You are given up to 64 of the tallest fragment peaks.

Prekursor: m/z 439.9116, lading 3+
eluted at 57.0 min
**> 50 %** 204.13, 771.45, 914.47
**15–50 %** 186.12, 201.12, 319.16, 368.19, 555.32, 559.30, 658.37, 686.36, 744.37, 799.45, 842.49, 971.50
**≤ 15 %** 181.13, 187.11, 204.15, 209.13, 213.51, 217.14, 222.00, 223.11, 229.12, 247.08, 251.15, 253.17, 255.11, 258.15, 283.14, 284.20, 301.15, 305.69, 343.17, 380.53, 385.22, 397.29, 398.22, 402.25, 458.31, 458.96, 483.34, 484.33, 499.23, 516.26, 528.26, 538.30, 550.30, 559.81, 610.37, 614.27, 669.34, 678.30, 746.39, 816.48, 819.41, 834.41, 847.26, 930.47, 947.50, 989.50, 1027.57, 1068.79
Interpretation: SLGILRDMIDGK (confident)
Chemical formula: C56H100N16O18S | Theoretical neutral mass: 1316.7122 Da | Precursor error: +0.6 ppm | Backbone bonds with an ion: 6 of 11 | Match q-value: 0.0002 | Taxon: Leishmania mexicana | Measured neutral mass: 1316.713 Da | Order taken from the database: S1-L2, R6-I9, G11-K12
Peak assignments: 204.13 y2; 319.16 y3; 834.41 y7; 947.50 y8; 559.30 y10++; 201.12 b2; 258.15 b3; 186.12 y2-H2O; 187.11 y2-NH3; 301.15 y3-H2O; 930.47 y8-NH3; 550.30 y10-H2O++; 284.20 internal LGI; 385.22 internal LRD; 516.26 internal LRDM

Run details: This one is from Leishmania mexicana MHOM/GT/2001/U1103. Conditions of this sample: strain: MHOM/GT/2001/U1103 Cas9 T7; material: flagellar skeletons (axonemes) of promastigotes; genotype: parental (Cas9 T7); extract: detergent- and salt-insoluble flagellar skeleton fraction. The protease used was trypsin. Which instrument and fragmentation? Q Exactive and HCD.